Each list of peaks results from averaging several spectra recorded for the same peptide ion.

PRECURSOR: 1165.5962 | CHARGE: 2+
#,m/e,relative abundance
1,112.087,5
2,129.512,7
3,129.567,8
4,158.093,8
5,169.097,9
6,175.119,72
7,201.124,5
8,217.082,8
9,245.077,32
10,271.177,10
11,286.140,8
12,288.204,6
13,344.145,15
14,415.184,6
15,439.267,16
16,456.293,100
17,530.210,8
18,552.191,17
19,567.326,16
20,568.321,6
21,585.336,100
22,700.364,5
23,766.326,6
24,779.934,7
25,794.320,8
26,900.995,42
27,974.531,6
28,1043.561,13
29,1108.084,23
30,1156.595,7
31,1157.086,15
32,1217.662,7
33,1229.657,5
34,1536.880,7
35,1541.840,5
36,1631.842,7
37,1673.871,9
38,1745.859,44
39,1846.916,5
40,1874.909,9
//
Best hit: DEVADLEAAGIGIIQIDEPALR + a sodium ion in place of a proton (+21.982 Da) (site open)
Conf.: high
Peaks accounted for:
112.087	imm R-17
158.093	y1-17
169.097	int(PA)
175.119	y1
217.082	a2
245.077	b2
271.177	y2-17
286.140	int(VAD)
288.204	y2
344.145	b3
415.184	b4
439.267	y4-17
456.293	y4
530.210	b5
567.326	y5-18
568.321	y5-18 isotope
585.336	y5
700.364	y6
766.326	a7
794.320	b7
900.995	y17^2+
1043.561	y20^2+
1108.084	y21^2+
1156.595	precursor-18^2+
1157.086	precursor-17^2+
1536.880	y15
1745.859	b17
1846.916	a18
1874.909	b18

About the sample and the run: Material from Escherichia coli was analysed. Fragmentation mode: HCD.